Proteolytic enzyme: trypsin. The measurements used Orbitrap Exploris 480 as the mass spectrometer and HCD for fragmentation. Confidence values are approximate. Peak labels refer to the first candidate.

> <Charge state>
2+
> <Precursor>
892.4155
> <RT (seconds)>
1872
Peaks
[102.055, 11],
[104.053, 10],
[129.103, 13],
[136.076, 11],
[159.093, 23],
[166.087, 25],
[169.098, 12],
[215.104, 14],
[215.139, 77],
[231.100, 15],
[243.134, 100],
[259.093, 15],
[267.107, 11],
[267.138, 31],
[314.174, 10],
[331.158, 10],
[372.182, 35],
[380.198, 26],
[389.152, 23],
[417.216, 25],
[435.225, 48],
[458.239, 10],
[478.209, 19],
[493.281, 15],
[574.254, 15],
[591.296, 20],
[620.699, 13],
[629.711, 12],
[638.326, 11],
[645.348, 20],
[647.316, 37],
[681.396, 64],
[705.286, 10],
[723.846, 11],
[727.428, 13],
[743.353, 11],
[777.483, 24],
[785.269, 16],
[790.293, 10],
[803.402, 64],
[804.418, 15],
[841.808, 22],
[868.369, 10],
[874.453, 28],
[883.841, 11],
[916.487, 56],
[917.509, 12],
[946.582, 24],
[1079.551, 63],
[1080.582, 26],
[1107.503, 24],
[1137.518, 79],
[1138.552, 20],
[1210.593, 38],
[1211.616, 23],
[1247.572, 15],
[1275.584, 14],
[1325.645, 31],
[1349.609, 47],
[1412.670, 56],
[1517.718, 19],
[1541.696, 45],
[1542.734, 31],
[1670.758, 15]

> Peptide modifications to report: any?
None to report.

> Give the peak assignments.
b2 (243.134) | b9 (1137.518) | a2 (215.139) | y7 (803.402) | y9 (1079.551) | y8 (916.487) | y12 (1412.670) | y4 (435.225) | b11 (1349.609) | y13 (1541.696) | y10 (1210.593) | y6 (647.316) | b3 (372.182) | y2 (267.138) | y11 (1325.645) | y1 (166.087) | y4-H2O (417.216) | b13 (1517.718) | int(EE) (259.093) | int(EE-CO) (231.100) | y14 (1670.758) | int(PA) (169.098) | imm(Y) (136.076) | b12++ (723.846) | imm(E) (102.055) | b6 (705.286) | imm(M) (104.053)

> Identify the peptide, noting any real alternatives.
IEESDMYLRPDPATF
Estimated confidence: near certain